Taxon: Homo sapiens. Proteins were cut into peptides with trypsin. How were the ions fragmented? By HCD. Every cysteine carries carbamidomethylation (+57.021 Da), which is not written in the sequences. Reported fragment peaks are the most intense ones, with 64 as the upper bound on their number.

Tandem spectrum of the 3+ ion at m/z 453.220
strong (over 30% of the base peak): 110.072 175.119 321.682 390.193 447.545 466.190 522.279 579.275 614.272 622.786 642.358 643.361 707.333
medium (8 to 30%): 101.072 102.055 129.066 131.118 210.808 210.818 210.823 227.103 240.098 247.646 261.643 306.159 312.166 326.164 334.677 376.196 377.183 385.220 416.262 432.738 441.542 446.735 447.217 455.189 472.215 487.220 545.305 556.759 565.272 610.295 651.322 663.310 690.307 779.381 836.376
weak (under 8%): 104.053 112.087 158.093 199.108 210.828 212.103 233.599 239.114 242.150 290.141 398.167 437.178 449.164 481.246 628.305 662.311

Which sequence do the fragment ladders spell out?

Precursor (3+) at m/z 453.220: neutral mass 1356.638 Da.

The y-ion series, read from the C-terminus, with a start of 19.018 (water plus a proton):
y1 175.119: +156.101 = R
y2 306.159: +131.040 = M
y3 466.190: +160.031 = C(+57.02)
y4 579.275: +113.085 = L/I
y5 707.333: +128.058 = Q
y6 836.376: +129.043 = E
Subtract the last y ion from the whole peptide (MH+): 521.27 = a gap, not read here

Start at 1.007 (a proton) and follow the b series from the N-terminus:
b? 385.220: +384.213 = a gap, not read here
b? 522.279: +137.059 = H
b? 651.322: +129.043 = E
b? 779.381: +128.059 = Q

From these steps alone: <gap 384.213>HEQLCMR. Leu and Ile weigh the same, so both are written L.

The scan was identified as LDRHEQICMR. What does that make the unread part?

384.213: LDR, 384.212 by calculation
Peptide mass: 1356.639 Da (calculated).

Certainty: confident
Peaks accounted for:
| m/z | ion |
|---|---|
| 175.119 | y1 |
| 306.159 | y2 |
| 466.190 | y3 |
| 233.599 | y3²⁺ |
| 579.275 | y4 |
| 290.141 | y4²⁺ |
| 707.333 | y5 |
| 836.376 | y6 |
| 487.220 | y7²⁺ |
| 565.272 | y8²⁺ |
| 377.183 | y8³⁺ |
| 622.786 | y9²⁺ |
| 385.220 | b3 |
| 522.279 | b4 |
| 261.643 | b4²⁺ |
| 651.322 | b5 |
| 326.164 | b5²⁺ |
| 779.381 | b6 |
| 390.193 | b6²⁺ |
| 446.735 | b7²⁺ |
| 158.093 | y1-NH3 |
| 449.164 | y3-NH3 |
| 690.307 | y5-NH3 |
| 556.759 | y8-NH3²⁺ |
| 614.272 | y9-NH3²⁺ |
| 447.217 | precursor-H2O³⁺ |
| 447.545 | precursor-NH3³⁺ |
| 242.150 | internal QI |
| 101.072 | imm(Q) |
| 102.055 | imm(E) |
| 104.053 | imm(M) |
| 110.072 | imm(H) |
| 112.087 | imm(R-NH3) |